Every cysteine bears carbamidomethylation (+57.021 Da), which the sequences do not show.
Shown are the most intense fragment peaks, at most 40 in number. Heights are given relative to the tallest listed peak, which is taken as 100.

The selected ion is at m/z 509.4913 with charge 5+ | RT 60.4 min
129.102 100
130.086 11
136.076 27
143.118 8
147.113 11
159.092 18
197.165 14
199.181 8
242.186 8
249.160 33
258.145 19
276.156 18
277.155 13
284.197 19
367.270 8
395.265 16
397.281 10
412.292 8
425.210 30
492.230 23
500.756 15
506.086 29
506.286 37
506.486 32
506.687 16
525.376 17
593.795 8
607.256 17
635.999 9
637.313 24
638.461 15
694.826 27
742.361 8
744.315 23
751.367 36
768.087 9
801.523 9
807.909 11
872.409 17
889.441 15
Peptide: KLGLLLKYILDSWKKHDSEEK, probability 99%
Modifications: none | Calculated monoisotopic mass: 2542.4159 Da | Precursor error: +1.7 ppm | Protein match: Interferon-inducible GTPase 5 (IRGC, Q6NXR0) | Protein positions: 443-463 | Protein's organism: Homo sapiens | Measured neutral mass: 2542.420 Da | Order not shown by the fragments: K1-L2, G3-L4, S18-E19
Ion assignments:
129.10,y1-H2O
130.09,y1-NH3
136.08,Imm-Y
147.11,y1
159.09,Imm-W
242.19,b2
249.16,YI-CO internal
258.15,y2-H2O
276.16,y2
277.16,YI internal
284.20,LGL internal
395.27,b4-NH3
397.28,LGLL internal
412.29,b4
425.21,y10+++
492.23,y4
500.76,y8++
506.09,parent-NH3^5
506.29,parent-NH3^5 isotope
506.49,parent-NH3^5 2nd isotope
506.69,parent-NH3^5 3rd isotope
525.38,b5
593.80,y9++
607.26,y5
636.00,y15+++
637.31,y10++
638.46,b6
694.83,y11++
742.36,y12-H2O++
744.32,y6
751.37,y12++
768.09,y19+++
807.91,y13++
872.41,y7
889.44,y14++

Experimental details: Sample from Homo sapiens. Proteolysis: trypsin. Fragmentation | HCD.